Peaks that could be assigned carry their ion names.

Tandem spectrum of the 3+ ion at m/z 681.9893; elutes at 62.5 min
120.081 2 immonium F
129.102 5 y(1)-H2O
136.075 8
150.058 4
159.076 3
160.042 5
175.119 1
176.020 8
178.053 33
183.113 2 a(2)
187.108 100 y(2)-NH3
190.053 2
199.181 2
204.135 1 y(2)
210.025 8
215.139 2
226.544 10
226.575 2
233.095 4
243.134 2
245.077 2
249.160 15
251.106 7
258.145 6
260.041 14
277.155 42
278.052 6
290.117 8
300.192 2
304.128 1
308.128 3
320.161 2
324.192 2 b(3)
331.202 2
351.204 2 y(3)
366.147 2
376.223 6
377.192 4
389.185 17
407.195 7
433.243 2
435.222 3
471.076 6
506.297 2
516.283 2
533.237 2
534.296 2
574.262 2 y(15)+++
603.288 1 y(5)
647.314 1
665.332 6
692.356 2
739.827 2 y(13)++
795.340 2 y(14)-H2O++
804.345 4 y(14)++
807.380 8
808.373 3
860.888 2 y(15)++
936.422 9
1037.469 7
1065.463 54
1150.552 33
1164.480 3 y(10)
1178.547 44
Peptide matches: {"[Gln->pyro-Glu]-QVLIEDAKDETSEHDFGK": "good, 90%"}
Modified residues: cyclisation to pyroglutamate on the N-terminus
Precursor error: +1.4 ppm
Intensity explained: 23%
Bonds covered: 7 of 17
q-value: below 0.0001
Source protein: Glucose-1-phosphate adenylyltransferase (glgC, H9U9N4)
Measured neutral mass: 2042.946 Da
Residues the ladder does not order: Q1-L3, D6-K8, D9-E13, H14-D15, G17-K18

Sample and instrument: The sample was prepared from Fervidobacterium pennivorans DSM 9078. The sample: strain: DSM 9078; genome: CP003260. Enzyme used for proteolysis: trypsin. Acquisition was done on Orbitrap Exploris 480.